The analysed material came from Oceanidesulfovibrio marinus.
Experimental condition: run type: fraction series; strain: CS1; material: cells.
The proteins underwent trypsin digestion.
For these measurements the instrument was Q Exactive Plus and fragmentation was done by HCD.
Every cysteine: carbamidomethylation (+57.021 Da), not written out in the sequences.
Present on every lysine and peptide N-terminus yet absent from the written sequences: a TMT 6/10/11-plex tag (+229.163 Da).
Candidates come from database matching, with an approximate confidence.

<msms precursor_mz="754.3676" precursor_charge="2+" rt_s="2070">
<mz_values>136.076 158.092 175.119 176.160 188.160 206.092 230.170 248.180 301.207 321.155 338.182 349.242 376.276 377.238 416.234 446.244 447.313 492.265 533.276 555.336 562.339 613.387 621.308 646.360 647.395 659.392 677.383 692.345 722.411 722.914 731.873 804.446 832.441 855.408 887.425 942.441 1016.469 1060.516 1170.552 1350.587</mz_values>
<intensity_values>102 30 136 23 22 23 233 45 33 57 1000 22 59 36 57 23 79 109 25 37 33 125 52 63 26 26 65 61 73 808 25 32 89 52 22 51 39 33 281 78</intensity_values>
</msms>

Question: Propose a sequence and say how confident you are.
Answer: FDEAYSIDYR, 99%

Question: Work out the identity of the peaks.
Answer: 175.119 y_1, 338.182 y_2, 887.425 y_7, 1016.469 y_8, 377.238 b_1, 492.265 b_2, 621.308 b_3, 692.345 b_4, 855.408 b_5, 942.441 b_6, 1170.552 b_8, 158.092 y_1-NH3, 321.155 y_2-NH3, 349.242 a_1, 136.076 imm Y, 230.170 intact tag

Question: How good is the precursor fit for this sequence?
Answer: theoretical_mz=754.3670; error=+0.9 ppm.

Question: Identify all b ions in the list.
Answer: b1, b2, b3, b4, b5, b6 and b8.

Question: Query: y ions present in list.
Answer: y1, y2, y7 and y8.

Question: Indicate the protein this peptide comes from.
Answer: Flagellar hook-associated protein 1 (flgK, A0A6P1ZI35), residues 45 to 54.